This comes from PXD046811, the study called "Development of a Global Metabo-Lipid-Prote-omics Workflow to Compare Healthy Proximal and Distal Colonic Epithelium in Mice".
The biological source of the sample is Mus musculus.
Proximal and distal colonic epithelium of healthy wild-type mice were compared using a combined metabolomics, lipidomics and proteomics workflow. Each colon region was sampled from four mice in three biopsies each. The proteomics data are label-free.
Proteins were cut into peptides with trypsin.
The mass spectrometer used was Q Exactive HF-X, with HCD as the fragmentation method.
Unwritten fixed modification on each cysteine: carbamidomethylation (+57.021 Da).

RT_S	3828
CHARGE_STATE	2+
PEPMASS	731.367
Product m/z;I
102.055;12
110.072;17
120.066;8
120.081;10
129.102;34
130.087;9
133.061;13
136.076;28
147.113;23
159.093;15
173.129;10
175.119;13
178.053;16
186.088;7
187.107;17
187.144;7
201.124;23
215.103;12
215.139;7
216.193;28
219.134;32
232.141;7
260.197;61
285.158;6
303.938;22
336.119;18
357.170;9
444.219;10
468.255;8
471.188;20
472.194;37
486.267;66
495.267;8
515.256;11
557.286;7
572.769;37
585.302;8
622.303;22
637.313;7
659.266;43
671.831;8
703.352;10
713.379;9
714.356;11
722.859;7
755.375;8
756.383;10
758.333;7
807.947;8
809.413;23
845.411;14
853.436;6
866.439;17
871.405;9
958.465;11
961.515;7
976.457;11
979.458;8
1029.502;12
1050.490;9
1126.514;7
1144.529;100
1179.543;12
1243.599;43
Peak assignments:
y1	120.066
y2	219.134
y9	976.457
b4	486.267
b7	809.413
b8	866.439
b9	1029.502
b9++	515.256
b10	1144.529
b10++	572.769
b11	1243.599
b11++	622.303
b12++	671.831
y2-H2O	201.124
b4-H2O	468.255
b10-H2O	1126.514
a1	102.055
precursor-NH3++	722.859
int. DV-CO	187.107
int. DV	215.103
int. GYD	336.119
int. PPEGYD	659.266
imm(Y)	136.076
Assignment: ERVTPPEGYDVVT (firm, 99%)
Mods: none; Molecular formula: C64H100N16O23; Calculated mass: 1460.7147 Da; Matched intensity: 51%; Protein match: PDZ and LIM domain protein 1 (Pdlim1, O70400); Organism: Mus musculus; Precursor neutral mass: 1460.719 Da; Termini: one end was not made by the enzyme; Residues whose order the peaks leave open: E1-T4, P5-E7